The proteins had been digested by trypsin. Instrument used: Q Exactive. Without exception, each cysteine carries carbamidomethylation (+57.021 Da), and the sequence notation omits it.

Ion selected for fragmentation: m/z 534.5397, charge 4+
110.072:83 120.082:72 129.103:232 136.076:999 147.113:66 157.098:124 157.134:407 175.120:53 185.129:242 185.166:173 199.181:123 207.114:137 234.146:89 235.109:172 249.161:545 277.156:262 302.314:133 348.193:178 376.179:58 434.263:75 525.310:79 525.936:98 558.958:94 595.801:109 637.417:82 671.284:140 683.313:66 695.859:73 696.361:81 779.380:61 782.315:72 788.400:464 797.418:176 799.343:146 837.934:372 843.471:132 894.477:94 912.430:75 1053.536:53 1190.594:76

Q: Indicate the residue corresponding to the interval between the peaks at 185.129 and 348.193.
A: The difference is 163.064, which corresponds to tyrosine (Y), residue mass 163.063.

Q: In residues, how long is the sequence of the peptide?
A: 19 residues in total.

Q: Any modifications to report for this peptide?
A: No, none to report.

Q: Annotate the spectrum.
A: y1 at 147.113, y2 at 234.146, y4 at 434.263, y7 at 797.418, y9 at 1053.536, y10 at 1190.594, y10²⁺ at 595.801, y12²⁺ at 695.859, y14²⁺ at 788.400, y14³⁺ at 525.936, y15²⁺ at 837.934, y15³⁺ at 558.958, y16²⁺ at 894.477, b2 at 185.129, b3 at 348.193, y1-H2O at 129.103, a2 at 157.134, internal VG at 157.098, internal AY-CO at 207.114, internal AY at 235.109, internal YL-CO at 249.161, internal YL at 277.156, H immonium at 110.072, Y immonium at 136.076, y12²⁺ iso1 at 696.361

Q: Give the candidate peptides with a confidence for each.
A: LAYLVGQSLHQQPHESLSK
Estimated confidence: very high, 99%

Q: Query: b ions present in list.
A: b2 and b3.

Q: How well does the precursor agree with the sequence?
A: Expected m/z 534.5366; deviation +5.9 ppm.